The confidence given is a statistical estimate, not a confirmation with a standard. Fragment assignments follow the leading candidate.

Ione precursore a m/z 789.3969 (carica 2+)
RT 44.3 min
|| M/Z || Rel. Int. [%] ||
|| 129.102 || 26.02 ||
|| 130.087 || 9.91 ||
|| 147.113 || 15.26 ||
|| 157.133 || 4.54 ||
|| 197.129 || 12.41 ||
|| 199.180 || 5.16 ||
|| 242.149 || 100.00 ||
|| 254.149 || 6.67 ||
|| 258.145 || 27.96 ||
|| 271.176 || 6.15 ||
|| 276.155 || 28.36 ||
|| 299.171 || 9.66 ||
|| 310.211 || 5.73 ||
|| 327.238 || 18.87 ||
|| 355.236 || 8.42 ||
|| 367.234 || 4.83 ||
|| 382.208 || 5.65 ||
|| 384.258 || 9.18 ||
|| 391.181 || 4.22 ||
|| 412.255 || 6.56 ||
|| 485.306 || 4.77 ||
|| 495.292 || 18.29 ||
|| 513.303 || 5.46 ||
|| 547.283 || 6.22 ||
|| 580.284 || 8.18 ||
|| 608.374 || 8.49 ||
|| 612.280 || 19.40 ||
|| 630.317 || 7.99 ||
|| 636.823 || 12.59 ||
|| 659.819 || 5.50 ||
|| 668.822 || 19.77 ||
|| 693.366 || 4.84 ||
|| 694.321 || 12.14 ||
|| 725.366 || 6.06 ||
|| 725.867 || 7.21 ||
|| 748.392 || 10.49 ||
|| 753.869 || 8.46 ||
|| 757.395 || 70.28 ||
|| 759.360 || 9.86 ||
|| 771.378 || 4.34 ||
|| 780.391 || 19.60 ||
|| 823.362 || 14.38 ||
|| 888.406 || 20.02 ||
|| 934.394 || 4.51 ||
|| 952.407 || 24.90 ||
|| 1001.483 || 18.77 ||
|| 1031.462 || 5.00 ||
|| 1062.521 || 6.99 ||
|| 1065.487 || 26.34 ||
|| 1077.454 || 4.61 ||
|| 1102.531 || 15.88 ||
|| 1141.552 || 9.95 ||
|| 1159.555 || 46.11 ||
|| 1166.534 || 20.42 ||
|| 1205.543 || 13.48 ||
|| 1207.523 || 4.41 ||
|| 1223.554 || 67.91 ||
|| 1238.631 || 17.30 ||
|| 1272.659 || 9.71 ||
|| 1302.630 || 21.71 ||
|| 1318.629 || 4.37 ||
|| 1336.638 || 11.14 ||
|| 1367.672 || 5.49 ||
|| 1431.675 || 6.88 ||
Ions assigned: 147.113 y1 +K, 276.155 y2 +E, 391.181 y3 +D, 547.283 y4 +R, 694.321 y5 +M[+15.9949], 823.362 y6 +E, 952.407 y7 +E, 1065.487 y8 +L, 1166.534 y9 +T, 1223.554 y10 +G, 612.280 y10 2+, 1336.638 y11 +L, 668.822 y11 2+, 725.366 y12 2+ +L, 753.869 y13 2+ +G, 242.149 b3 +AGL, 355.236 b4 +L, 412.255 b5 +G, 513.303 b6 +T, 1302.630 b12, 1431.675 b13 +E, 129.102 y1-H2O, 130.087 y1-NH3, 258.145 y2-H2O, 630.317 y5-CH4SO, 759.360 y6-CH4SO, 888.406 y7-CH4SO, 934.394 y7-H2O, 1001.483 y8-CH4SO, 1102.531 y9-CH4SO, 1159.555 y10-CH4SO, 1205.543 y10-H2O, 580.284 y10-CH4SO 2+, 1318.629 y11-H2O, 636.823 y11-CH4SO 2+, 659.819 y11-H2O 2+, 693.366 y12-CH4SO 2+, 495.292 b6-H2O, 608.374 b7-H2O, 1238.631 b12-CH4SO, 1367.672 b13-CH4SO, 327.238 a4, 384.258 a5, 485.306 a6, 757.395 parent-CH4SO 2+, 780.391 parent-H2O 2+, 725.867 y12 2+ 13C
ID: AGLLGTLEEM[+15.9949]RDEK [0.99]
PTMs: oxidation on M10
Explained intensity: 88%
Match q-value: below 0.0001
Source protein: Myosin-4 (Myh4, Q5SX39)
Species: Mus musculus
Observed mass: 1576.779 Da
Order not shown by the fragments: none

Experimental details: The sample material stems from Mus musculus. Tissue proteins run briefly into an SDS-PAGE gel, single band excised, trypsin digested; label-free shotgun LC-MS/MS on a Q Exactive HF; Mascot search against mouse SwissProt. The peptides result from digestion with trypsin. Instrument: Q Exactive HF (fragmentation by HCD).